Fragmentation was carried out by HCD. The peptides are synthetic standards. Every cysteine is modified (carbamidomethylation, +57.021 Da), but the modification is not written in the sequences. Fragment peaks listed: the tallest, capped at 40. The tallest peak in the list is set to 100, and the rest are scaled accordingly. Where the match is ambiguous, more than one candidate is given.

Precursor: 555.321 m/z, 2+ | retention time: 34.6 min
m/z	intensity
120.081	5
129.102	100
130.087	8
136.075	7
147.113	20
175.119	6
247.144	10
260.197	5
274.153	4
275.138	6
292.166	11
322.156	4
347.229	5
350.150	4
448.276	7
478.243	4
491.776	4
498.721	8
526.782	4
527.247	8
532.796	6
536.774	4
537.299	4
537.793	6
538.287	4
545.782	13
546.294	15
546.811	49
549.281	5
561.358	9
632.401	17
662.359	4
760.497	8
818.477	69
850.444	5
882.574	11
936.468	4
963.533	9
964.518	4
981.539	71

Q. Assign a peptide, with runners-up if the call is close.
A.
1. KYWALTSLK 0.99

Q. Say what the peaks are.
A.
129.102	y1-18
130.087	y1-17
136.075	imm Y
147.113	y1
260.197	y2
274.153	b2-18
275.138	b2-17
292.166	b2
322.156	int. YW-28
347.229	y3
350.150	int. YW
448.276	y4
478.243	b3
546.811	parent-17(2+)
549.281	b4
561.358	y5
632.401	y6
662.359	b5
818.477	y7
850.444	b7
963.533	b8
964.518	y8-17
981.539	y8

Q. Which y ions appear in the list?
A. y1, y2, y3, y4, y5, y6, y7 and y8.

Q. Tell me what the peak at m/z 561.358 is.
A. Peak at m/z 561.358, assigned y5: the last 5 residues (LTSLK), charge 1+.